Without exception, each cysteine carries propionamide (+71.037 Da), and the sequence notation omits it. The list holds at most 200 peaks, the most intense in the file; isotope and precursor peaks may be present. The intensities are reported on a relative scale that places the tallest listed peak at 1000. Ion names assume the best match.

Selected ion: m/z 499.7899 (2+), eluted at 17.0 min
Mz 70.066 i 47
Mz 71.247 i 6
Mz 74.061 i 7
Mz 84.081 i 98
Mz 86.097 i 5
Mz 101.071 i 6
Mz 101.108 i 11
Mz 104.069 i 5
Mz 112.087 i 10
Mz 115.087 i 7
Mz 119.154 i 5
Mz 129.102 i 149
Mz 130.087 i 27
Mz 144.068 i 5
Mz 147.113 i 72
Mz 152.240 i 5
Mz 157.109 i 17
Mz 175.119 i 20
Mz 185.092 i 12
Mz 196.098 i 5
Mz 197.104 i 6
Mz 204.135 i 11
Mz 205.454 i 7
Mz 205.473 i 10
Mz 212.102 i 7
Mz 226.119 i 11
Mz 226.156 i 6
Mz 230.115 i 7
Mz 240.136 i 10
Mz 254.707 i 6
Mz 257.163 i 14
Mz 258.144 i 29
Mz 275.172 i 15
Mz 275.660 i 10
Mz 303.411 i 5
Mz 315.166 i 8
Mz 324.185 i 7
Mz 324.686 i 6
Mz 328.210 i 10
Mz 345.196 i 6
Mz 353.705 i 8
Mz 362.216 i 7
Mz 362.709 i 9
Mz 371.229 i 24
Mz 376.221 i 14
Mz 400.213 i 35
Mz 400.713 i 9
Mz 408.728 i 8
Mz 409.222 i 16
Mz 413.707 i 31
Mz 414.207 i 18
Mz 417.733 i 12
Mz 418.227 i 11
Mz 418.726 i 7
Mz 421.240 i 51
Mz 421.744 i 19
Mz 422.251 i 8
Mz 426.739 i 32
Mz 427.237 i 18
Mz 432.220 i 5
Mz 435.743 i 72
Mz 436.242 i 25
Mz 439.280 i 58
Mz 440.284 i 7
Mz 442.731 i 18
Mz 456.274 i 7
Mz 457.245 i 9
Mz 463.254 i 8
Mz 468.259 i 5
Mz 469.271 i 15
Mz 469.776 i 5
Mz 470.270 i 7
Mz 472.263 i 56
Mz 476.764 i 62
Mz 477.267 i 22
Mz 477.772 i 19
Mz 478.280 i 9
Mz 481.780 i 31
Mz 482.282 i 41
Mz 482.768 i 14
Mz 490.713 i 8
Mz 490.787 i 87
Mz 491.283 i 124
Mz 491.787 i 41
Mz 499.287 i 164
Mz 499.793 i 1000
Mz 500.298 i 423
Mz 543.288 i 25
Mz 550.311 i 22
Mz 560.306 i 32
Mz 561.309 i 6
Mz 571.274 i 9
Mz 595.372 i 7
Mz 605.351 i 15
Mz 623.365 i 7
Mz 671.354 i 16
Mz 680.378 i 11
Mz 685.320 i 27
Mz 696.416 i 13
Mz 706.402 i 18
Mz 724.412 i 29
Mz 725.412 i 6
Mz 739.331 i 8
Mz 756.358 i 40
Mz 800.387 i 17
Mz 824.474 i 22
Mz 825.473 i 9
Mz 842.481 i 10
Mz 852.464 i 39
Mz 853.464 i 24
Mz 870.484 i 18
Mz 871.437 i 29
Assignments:
* 70.07 = immonium P
* 74.06 = immonium T
* 84.08 = immonium K-NH3
* 101.07 = immonium Q
* 101.11 = immonium K
* 112.09 = immonium R-NH3
* 129.10 = y(1)-H2O
* 130.09 = y(1)-NH3
* 147.11 = y(1)
* 197.10 = b(2)-NH3
* 257.16 = y(2)-H2O
* 258.14 = y(2)-NH3
* 275.17 = y(2)
* 353.71 = b(7)-H2O++
* 362.71 = b(7)++
* 376.22 = y(3)
* 417.73 = b(8)-H2O++
* 418.23 = b(8)-NH3++
* 418.73 = b(8)-NH3++ isotope
* 422.25 = b(4)-NH3
* 426.74 = b(8)++
* 427.24 = b(8)++ isotope
* 439.28 = b(4)
* 440.28 = b(4) isotope
* 463.25 = y(4)
* 490.79 = parent-H2O++
* 491.28 = parent-NH3++
* 491.79 = parent-NH3++ isotope
* 499.79 = parent++
* 500.30 = parent++ isotope
* 560.31 = y(5)
* 561.31 = y(5) isotope
* 595.37 = a(6)
* 605.35 = b(6)-H2O
* 623.37 = b(6)
* 696.42 = a(7)
* 706.40 = b(7)-H2O
* 724.41 = b(7)
* 725.41 = b(7) isotope
* 824.47 = y(8)-H2O
* 825.47 = y(8)-H2O isotope
* 842.48 = y(8)
* 852.46 = b(8)
* 853.46 = b(8) isotope
Call: RGPKPSTQK - confident, 99%
Formula: C42H75N15O13
Error: -1.6 ppm
Matched intensity: 67%
Bonds covered: 6 of 8
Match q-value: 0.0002
From protein: SWI/SNF-related matrix-associated actin-dependent regulator of chromatin subfamily A member 5 (SMARCA5, O60264)
Observed mass: 997.565 Da
Order not fixed by the main ion series: G2-K4

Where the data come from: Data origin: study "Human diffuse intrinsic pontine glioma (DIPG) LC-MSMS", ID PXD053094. Origin (species): Homo sapiens. Sample details: material: anti-Flag immunoprecipitate from whole-cell lysate; extract: Flag affinity pull-down, SDS-PAGE gel bands. The digestion used trypsin. MS2 spectra: HCD, acquired on Q Exactive HF.